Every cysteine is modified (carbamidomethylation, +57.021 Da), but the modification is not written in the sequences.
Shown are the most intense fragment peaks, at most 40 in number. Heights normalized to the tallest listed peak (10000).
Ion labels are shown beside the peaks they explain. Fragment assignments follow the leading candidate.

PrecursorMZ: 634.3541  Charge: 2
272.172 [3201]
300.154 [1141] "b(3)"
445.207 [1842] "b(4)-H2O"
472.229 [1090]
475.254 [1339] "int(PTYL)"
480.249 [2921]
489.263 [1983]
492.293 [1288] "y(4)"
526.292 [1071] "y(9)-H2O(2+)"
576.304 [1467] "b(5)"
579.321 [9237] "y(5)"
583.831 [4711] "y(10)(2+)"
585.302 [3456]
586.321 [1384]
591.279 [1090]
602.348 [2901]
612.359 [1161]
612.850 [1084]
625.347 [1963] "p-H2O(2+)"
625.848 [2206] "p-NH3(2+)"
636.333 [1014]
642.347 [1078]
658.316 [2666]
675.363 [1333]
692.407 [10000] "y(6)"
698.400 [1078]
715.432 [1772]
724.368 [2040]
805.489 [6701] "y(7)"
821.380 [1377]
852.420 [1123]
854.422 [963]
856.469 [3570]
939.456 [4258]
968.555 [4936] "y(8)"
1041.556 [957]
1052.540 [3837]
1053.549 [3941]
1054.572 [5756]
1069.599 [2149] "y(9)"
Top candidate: TPTYLISGIFR (confident)
Chemical formula: C60H94N14O16; Calculated mass: 1266.6972 Da; Matched intensity: 47%; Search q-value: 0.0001; Measured neutral mass: 1266.694 Da

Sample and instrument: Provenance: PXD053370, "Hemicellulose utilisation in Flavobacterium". Origin (species): Flavobacterium sp. F52. Conditions of this sample: material: whole cells; medium: minimal A medium with glucose. Digestion of the proteins employed trypsin. Measurements were performed with Orbitrap Fusion as the instrument.